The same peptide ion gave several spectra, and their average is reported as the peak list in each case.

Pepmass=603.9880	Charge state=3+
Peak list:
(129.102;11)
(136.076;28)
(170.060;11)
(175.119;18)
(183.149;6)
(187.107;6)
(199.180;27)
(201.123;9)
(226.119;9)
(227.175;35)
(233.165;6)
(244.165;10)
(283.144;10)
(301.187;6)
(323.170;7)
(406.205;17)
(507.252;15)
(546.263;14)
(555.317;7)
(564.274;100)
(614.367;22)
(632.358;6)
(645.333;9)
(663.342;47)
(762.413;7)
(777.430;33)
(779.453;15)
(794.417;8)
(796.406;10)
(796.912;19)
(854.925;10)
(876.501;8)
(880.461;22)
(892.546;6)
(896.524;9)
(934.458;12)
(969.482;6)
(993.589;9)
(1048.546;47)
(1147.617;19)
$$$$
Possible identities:
- KGFPLAYVGDVVGTGSSR: high
Mods: none
Molecular formula: C81H128N22O25
Theoretical neutral mass: 1808.9421 Da
Matched intensity: 60%
Bonds covered: 9 of 17
From protein: Aconitate hydratase B (acnB, P36683)
Ion assignments: Y immonium = 136.076, y1 = 175.119, y7-H2O^2 = 323.170, y4 = 406.205, y5 = 507.252, y6-H2O = 546.263, y6 = 564.274, b6 = 614.367, y7-H2O = 645.333, y7 = 663.342, y8 = 762.413, b7 = 777.430, b8 = 876.501, y10 = 934.458, b10 = 1048.546, b11 = 1147.617

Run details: The sample analysed here came from Escherichia coli. Dissociation method: HCD.